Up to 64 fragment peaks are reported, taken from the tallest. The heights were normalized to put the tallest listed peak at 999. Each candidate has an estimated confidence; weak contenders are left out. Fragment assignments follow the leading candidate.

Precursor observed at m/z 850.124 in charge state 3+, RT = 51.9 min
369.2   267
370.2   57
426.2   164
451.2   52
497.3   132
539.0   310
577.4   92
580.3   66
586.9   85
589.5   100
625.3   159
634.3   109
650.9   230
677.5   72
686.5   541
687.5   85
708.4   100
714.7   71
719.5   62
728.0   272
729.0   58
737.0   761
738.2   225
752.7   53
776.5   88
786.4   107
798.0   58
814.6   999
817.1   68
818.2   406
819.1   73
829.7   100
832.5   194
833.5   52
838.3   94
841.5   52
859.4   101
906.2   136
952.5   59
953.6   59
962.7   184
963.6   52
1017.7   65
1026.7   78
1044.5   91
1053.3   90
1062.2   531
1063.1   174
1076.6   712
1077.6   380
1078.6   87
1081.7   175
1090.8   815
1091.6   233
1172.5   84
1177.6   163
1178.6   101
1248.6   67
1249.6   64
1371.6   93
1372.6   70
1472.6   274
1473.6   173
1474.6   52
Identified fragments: y3 = 369.2, y4 = 426.2, y5 = 497.3, y6 = 625.3, y7 = 738.2, y11 = 1076.6, y11^2 = 539.0, y12 = 1177.6, y12^2 = 589.5, y13 = 1248.6, y16^2 = 817.1, b5 = 634.3, b8 = 859.4, b10 = 1044.5, b11 = 1172.5, b11^2 = 586.9, b12^2 = 650.9, b13 = 1371.6, b13^2 = 686.5, b14 = 1472.6, b14^2 = 737.0, b18^2 = 906.2, b19^2 = 962.7, b20^2 = 1026.7, b21^2 = 1062.2, b22^2 = 1090.8, y12-H2O^2 = 580.3, b13-H2O^2 = 677.5, b14-H2O^2 = 728.0, b15-H2O^2 = 776.5, b20-H2O^2 = 1017.7, b21-H2O^2 = 1053.3, b22-H2O^2 = 1081.7, y3 iso1 = 370.2, y11 iso1 = 1077.6, y12 iso1 = 1178.6, y13 iso1 = 1249.6, b13 iso1 = 1372.6, b14 iso1 = 1473.6
Best hit: [TMTpro]-GAGSGPGAGQQQATPGALLQAGPPR
Confidence: secure, 99%
Competing matches: none in contention
Monoisotopic mass: 2547.3478 Da
Intensity explained: 70%
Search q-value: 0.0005
From protein: U5 small nuclear ribonucleoprotein 40 kDa protein (SNRNP40, Q96DI7)
Species: Homo sapiens
Precursor neutral mass: 2547.350 Da
Peptide ends: one end was not made by the enzyme
Stretches of unproven order: G1-G5, P6-A8, P15-L18, P23-R25

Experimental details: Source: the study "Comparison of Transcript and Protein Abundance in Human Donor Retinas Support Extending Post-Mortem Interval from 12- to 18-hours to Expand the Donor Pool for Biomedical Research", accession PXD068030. The sample was prepared from Homo sapiens. Experimental condition: material: retina (macular punch inferior to fovea); mixed in multiplex: post-mortem interval 12 h and 18 h, 7 donors; fraction: high pH fraction 22% acetonitrile. Proteins were cut into peptides with trypsin. Fragment spectra were generated by CID and measured on Orbitrap Eclipse. Expect fragment mass errors of up to 0.5 m/z.